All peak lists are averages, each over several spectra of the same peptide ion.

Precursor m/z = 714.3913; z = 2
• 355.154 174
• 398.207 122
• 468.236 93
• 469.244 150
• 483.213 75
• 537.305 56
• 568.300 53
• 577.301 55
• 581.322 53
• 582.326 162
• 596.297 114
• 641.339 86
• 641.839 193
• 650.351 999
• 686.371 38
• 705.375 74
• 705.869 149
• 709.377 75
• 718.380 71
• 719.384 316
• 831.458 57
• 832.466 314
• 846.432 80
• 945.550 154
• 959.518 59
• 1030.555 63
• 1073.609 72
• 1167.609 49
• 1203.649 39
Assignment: GAPEQILHLAHNK (0.99)
Mods: none | Molecular formula: C63H102N20O18 | Calculated mass: 1426.7681 Da
Peak annotations:
mz,ion
398.207,y3 +HNK
469.244,y4 +A
582.326,y5 +L
719.384,y6 +H
832.466,y7 +L
945.550,y8 +I
1073.609,y9 +Q
537.305,y9++
650.351,y11++ +PE
355.154,b4
483.213,b5 +Q
596.297,b6 +I
709.377,b7 +L
846.432,b8 +H
959.518,b9 +L
1030.555,b10 +A
1167.609,b11 +H
641.839,y11-NH3++
568.300,a6
705.375,prec-H2O++
705.869,prec-NH3++
468.236,internal PEQI
581.322,internal PEQIL
718.380,internal PEQILH

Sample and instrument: The sample was sourced from Zea mays. Fragmentation was done with CID.